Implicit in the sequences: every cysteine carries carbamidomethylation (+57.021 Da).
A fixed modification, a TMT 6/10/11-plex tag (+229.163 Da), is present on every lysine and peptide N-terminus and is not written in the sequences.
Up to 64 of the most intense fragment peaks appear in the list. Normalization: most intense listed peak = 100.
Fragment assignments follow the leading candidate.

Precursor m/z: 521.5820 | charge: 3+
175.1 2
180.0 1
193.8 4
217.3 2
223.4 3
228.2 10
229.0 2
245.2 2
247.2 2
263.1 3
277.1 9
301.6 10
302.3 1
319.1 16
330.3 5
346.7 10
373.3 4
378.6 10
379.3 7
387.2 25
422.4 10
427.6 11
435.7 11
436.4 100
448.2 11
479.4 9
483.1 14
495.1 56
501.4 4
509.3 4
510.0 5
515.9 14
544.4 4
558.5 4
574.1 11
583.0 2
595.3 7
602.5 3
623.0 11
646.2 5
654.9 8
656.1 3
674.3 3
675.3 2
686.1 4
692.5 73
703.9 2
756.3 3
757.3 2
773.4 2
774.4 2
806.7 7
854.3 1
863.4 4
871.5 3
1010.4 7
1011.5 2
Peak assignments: 319.1 is y3, 448.2 is y4, 595.3 is y5, 692.5 is y6, 346.7 is y6^2, 863.4 is y8, 1010.4 is y9, 193.8 is b1^2, 277.1 is b2^2, 379.3 is b4^2, 871.5 is b5, 436.4 is b5^2, 558.5 is b7^2, 623.0 is b8^2, 674.3 is y6-18, 228.2 is b2-98^2, 301.6 is b3-98^2, 330.3 is b4-98^2, 773.4 is b5-98, 387.2 is b5-98^2, 435.7 is b6-98^2, 509.3 is b7-98^2, 574.1 is b8-98^2, 646.2 is b10-98^2, 427.6 is b5-18^2 or b5-17^2, 515.9 is precursor-18^3, 1011.5 is y9 13C
Shortlist:
- RS[+79.9663]FGNPFEGSR | 99%
PTMs: phosphorylation on S2
Elemental formula: C62[13C]4H101N19[15N]O22P
Precursor mass error: +0.0 ppm
Matched intensity: 69%
Bonds covered: 8 of 10
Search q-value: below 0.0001
Protein match: Calcium/calmodulin-dependent protein kinase kinase 2 (CAMKK2, Q96RR4)
Order taken from the database: G9-R11

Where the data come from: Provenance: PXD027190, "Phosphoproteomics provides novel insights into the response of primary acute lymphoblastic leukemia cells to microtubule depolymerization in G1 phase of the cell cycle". The material is from Homo sapiens. Cleaved with trypsin. MS/MS acquired on Orbitrap Fusion Lumos. Fragment tolerance: 0.5 m/z.